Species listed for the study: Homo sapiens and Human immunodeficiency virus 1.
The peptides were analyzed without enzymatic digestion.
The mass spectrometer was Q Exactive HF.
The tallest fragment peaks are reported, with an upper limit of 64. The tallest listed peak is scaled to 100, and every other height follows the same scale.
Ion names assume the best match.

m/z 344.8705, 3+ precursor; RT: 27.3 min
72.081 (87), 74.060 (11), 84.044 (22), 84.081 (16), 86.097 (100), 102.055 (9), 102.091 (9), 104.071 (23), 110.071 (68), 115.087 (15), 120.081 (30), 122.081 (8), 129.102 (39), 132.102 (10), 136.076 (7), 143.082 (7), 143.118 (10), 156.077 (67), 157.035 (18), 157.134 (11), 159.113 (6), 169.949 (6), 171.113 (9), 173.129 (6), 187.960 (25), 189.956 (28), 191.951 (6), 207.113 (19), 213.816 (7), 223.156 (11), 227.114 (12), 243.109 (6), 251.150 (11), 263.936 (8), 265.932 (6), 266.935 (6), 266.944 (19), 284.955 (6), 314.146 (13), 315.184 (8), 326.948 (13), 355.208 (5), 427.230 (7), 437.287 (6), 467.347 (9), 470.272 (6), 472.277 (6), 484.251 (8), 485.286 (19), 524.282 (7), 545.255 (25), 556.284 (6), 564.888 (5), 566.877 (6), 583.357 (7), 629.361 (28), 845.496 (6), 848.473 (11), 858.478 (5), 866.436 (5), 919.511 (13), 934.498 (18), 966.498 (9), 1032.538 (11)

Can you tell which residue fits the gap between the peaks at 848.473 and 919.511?
Subtraction gives 71.038, which matches the residue mass of alanine (A) (71.037).

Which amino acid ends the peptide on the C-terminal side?
The residue is histidine (H).

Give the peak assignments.
y1 at 156.08, y2 at 243.11, y4 at 470.27, y5 at 583.36, y8 at 848.47, y9 at 919.51, a2 at 157.13, immonium V at 72.08, immonium K-NH3 at 84.08, immonium L/I at 86.10, immonium H at 110.07

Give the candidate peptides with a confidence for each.
LAAGHLVKSH [0.99]